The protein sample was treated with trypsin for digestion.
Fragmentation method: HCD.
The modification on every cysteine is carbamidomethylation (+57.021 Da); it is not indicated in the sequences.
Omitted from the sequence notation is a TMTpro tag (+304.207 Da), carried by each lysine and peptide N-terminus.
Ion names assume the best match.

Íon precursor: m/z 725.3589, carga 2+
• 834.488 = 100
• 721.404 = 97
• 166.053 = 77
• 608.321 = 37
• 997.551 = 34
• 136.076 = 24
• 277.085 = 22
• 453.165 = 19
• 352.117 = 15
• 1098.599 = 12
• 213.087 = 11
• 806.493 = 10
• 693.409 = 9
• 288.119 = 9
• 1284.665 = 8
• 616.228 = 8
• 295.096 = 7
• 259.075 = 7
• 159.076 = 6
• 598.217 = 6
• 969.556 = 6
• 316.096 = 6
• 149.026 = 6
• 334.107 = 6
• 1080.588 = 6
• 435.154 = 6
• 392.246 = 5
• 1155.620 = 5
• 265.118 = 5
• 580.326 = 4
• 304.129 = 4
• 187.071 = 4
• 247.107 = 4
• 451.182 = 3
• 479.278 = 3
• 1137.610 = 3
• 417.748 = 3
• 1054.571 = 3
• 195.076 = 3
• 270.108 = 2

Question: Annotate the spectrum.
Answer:
166.053,y_1 +M[Oxidation]
295.096,y_2 +E
352.117,y_3 +G
453.165,y_4 +T
616.228,y_5 +Y
392.246,b_1 +S
479.278,b_2 +S
608.321,b_3 +E
721.404,b_4 +L
834.488,b_5 +I
997.551,b_6 +Y
1098.599,b_7 +T
1155.620,b_8 +G
1284.665,b_9 +E
277.085,y_2-H2O
288.119,y_3-CH4SO
334.107,y_3-H2O
435.154,y_4-H2O
598.217,y_5-H2O
1080.588,b_7-H2O
1137.610,b_8-H2O
580.326,a_3
693.409,a_4
806.493,a_5
969.556,a_6
159.076,int TG
187.071,int GE
247.107,int YT-H2O
265.118,int YT
451.182,int YTGE
136.076,imm Y

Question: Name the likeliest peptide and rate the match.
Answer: SSELIYTGEM[Oxidation] [99%]

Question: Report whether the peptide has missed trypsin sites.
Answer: No missed cleavages.